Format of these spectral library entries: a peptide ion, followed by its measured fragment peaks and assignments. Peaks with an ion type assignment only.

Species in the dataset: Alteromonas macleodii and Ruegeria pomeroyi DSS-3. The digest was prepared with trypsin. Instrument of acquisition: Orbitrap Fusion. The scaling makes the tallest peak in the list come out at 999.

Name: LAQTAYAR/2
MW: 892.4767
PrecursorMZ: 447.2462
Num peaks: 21
157.1339 486 a2
158.0924 63 y1-17
175.1193 350 y1
185.1287 281 b2
200.1037 97 int(AQ)
229.1299 100 y2-17
235.1082 56 int(AY)
246.1566 311 y2
313.1880 61 b3
346.1805 480 y6-18^2
392.1941 67 y3-17
409.2205 320 y3
480.2574 504 y4
563.2964 197 y5-18
581.3051 999 y5
691.3517 146 y6-18
692.3394 227 y6-17
709.3633 731 y6
762.3906 68 y7-18
763.3791 82 y7-17
780.4008 466 y7
Match probability: 99%